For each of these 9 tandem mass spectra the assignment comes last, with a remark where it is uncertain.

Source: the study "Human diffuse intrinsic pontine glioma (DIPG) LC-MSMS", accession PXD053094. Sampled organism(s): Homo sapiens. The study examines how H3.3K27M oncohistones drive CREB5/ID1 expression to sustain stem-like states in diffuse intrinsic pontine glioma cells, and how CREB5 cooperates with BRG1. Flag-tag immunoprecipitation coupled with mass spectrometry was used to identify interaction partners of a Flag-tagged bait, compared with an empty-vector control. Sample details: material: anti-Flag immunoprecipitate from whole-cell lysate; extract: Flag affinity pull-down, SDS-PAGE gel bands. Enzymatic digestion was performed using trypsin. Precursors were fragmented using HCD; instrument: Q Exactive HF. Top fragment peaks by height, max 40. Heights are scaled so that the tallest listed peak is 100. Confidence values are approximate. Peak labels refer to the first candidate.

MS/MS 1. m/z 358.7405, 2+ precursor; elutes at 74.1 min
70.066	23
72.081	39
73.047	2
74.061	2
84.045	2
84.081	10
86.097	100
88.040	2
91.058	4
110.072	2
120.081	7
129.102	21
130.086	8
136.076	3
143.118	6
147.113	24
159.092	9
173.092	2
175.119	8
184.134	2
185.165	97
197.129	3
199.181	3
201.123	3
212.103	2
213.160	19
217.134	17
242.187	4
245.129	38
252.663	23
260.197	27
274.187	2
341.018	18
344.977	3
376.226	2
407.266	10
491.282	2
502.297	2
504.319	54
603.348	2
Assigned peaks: none made
Peptide call: no peptide assigned

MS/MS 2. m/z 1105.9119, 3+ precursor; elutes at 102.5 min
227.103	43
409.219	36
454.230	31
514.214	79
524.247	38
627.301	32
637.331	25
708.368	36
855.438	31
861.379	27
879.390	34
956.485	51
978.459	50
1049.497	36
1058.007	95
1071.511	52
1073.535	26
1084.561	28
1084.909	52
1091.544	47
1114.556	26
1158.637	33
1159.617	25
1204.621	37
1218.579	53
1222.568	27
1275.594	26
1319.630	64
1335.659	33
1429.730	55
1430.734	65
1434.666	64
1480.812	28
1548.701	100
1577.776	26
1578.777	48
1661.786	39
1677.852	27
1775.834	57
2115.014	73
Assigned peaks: none made
Peptide call: no peptide assigned

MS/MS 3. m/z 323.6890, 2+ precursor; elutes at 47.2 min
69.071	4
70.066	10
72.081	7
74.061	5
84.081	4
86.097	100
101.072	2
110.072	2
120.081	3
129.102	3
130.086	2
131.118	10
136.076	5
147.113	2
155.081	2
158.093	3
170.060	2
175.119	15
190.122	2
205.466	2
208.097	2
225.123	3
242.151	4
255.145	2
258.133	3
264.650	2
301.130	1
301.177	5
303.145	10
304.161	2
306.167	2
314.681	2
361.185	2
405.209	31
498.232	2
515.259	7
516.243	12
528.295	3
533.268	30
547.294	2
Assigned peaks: none made
Peptide call: no confident match

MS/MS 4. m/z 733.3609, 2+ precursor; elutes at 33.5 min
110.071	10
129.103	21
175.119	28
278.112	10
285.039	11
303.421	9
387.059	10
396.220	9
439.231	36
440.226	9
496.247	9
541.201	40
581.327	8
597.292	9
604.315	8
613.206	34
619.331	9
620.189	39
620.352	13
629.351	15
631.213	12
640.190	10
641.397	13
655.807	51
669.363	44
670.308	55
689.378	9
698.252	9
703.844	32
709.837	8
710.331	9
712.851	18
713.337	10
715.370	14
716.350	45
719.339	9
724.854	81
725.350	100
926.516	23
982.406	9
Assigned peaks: none made
Peptide call: no confident match

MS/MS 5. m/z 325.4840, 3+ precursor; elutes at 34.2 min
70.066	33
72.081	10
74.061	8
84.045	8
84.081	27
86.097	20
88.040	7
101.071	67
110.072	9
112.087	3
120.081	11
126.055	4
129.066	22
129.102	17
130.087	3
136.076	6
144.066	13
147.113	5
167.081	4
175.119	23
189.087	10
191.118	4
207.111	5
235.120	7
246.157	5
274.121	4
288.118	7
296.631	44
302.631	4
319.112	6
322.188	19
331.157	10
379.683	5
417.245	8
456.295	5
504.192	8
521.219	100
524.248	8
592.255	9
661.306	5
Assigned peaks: 175.119 [y1], 322.188 [y2], 524.248 [y4], 661.306 [y5], 331.157 [y5^2], 379.683 [y6^2], 88.040 [a1], 189.087 [a2], 70.066 [Imm-P], 74.061 [Imm-T], 110.072 [Imm-H], 112.087 [Imm-R-NH3], 120.081 [Imm-F]
Peptide call: DTPHSDFR
Posterior probability: 0.90
PTMs: none | Order not fixed by the main ion series: D1-T2, S5-D6

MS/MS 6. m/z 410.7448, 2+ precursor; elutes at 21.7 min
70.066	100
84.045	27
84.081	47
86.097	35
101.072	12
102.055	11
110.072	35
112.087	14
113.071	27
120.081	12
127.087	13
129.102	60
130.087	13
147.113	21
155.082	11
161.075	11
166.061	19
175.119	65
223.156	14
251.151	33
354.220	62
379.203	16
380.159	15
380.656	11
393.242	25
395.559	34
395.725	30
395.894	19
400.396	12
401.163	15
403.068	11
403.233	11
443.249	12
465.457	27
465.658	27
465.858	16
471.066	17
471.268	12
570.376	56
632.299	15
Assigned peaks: none made
Peptide call: unknown

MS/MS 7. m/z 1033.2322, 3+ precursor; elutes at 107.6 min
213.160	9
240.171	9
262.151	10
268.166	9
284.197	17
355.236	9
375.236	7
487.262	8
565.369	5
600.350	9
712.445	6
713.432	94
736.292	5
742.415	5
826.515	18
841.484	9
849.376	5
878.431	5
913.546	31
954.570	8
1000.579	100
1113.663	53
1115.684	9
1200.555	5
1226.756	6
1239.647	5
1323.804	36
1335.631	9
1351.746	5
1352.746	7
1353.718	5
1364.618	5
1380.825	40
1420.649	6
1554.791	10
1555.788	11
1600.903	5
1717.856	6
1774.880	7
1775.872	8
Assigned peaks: none made
Peptide call: unknown

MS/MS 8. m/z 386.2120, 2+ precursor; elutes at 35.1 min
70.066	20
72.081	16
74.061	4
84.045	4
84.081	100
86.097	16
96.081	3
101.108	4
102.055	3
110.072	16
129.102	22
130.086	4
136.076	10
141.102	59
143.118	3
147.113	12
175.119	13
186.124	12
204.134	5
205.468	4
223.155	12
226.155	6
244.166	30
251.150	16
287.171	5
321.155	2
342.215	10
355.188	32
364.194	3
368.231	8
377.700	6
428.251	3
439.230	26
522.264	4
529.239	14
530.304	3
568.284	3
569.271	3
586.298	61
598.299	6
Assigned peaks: none made
Peptide call: none found

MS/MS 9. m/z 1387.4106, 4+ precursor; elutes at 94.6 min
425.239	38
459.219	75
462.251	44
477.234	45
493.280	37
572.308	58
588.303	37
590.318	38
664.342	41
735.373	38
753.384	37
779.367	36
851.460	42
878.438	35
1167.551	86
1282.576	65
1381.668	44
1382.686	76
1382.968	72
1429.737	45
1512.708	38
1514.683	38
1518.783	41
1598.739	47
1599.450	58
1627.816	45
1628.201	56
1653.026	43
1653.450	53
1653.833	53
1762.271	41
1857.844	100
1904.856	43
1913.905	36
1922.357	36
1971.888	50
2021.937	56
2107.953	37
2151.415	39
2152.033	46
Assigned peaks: none made
Peptide call: no confident match